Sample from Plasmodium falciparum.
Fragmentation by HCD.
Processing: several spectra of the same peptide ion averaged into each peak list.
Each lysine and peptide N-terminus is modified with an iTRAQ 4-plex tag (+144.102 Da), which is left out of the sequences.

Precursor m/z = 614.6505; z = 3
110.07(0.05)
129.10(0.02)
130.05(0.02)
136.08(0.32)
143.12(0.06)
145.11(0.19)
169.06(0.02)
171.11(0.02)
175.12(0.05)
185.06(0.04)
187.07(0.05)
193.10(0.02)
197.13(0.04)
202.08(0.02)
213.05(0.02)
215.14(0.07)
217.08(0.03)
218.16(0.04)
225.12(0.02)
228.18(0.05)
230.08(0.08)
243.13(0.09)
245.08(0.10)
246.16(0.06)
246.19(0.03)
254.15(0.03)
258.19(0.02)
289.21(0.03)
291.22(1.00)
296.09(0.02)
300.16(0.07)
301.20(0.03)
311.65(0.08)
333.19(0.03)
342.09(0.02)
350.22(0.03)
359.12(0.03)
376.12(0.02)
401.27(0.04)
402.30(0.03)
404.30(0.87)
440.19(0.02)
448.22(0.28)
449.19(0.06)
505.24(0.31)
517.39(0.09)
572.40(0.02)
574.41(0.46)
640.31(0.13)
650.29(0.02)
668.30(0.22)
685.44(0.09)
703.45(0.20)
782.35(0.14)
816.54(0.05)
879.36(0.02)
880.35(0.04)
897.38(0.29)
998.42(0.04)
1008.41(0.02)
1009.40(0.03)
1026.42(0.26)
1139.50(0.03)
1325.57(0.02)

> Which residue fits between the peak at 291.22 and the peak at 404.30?
The peaks are 113.08 apart, matching leucine or isoleucine (L/I) with residue mass 113.08.

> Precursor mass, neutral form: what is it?
1840.930 Da [(m/z − 1.00728) × 3].

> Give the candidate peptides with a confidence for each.
TSDGYNDELEGILK (near certain, 99%)

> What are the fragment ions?
291.22 y1, 404.30 y2, 517.39 y3, 574.41 y4, 703.45 y5, 816.54 y6, 246.16 b1, 333.19 b2, 448.22 b3, 505.24 b4, 668.30 b5, 782.35 b6, 897.38 b7, 1026.42 b8, 1139.50 b9, 1325.57 b11, 685.44 y5-H2O, 650.29 b5-H2O, 879.36 b7-H2O, 880.35 b7-NH3, 1008.41 b8-H2O, 1009.40 b8-NH3, 218.16 a1, 640.31 a5, 998.42 a8, 143.12 int GI-CO, 169.06 int EG-H2O, 171.11 int GI, 187.07 int EG, 202.08 int ND-CO, 215.14 int EL-CO, 217.08 int DE-CO, 225.12 int EL-H2O, 230.08 int ND, 243.13 int EL, 245.08 int DE, 300.16 int LEG, 359.12 int NDE, 136.08 Imm-Y, 145.11 intact tag

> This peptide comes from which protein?
P-type sodium-transporting ATPase4 (ATP4, A0A143ZZK9), residues 1137 to 1150.

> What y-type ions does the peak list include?
y1, y2, y3, y4, y5 and y6.

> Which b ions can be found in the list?
b1, b2, b3, b4, b5, b6, b7, b8, b9 and b11.

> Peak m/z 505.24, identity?
The ion at m/z 505.24 is b4, corresponding to the first 4 residues (TSDG), charge 1+.